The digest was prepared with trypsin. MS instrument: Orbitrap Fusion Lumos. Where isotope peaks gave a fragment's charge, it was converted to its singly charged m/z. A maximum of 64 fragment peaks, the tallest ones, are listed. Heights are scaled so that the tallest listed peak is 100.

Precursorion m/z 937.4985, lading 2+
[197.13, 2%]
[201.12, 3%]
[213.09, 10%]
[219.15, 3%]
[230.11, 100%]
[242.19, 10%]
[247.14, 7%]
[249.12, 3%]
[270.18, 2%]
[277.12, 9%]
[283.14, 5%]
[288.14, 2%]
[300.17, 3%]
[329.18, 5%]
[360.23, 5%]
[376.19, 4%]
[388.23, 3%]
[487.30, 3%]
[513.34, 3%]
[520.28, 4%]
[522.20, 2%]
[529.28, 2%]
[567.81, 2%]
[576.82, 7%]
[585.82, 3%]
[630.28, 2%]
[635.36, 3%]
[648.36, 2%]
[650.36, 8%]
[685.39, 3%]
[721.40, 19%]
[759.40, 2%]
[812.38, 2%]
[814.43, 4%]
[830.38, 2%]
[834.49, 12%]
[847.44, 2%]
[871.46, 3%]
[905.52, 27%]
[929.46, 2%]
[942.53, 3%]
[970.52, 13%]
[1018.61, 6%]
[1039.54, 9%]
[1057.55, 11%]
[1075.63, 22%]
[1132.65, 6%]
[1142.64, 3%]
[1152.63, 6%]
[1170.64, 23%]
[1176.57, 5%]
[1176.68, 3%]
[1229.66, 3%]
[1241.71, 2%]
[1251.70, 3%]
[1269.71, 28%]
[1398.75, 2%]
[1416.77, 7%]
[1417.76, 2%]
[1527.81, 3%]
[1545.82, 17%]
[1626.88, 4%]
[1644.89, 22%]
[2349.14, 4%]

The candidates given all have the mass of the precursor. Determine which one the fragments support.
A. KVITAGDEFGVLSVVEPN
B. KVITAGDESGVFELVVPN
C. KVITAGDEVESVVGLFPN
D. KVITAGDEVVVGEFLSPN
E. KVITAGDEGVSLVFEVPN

Which one? E, KVITAGDEGVSLVFEVPN. Matched b and y ions stand at 7 for A, 10 for B, 6 for C, 6 for D and 16 for E.

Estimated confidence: 99%
Matched peaks: int. VP at 197.13, int. SL at 201.12, y2-NH3 at 213.09, int. VF-CO at 219.15, y2 at 230.11, int. VF at 247.14, int. FE-CO at 249.12, int. FE at 277.12, y3 at 329.18, int. LVF at 360.23, int. VFE at 376.19, b5 at 513.34, b11-H2O(2+) at 520.28, b11(2+) at 529.28, b12-H2O(2+) at 576.82, b12(2+) at 585.82, b13(2+) at 635.36, b7 at 685.39, b8 at 814.43, b9 at 871.46, a10 at 942.53, b10 at 970.52, b11-H2O at 1039.54, b11 at 1057.55, a12 at 1142.64, b12-H2O at 1152.63, b12 at 1170.64, a13 at 1241.71, b13-H2O at 1251.70, b13 at 1269.71, b14-H2O at 1398.75, b14 at 1416.77, b15-H2O at 1527.81, b15 at 1545.82, b16-H2O at 1626.88, b16 at 1644.89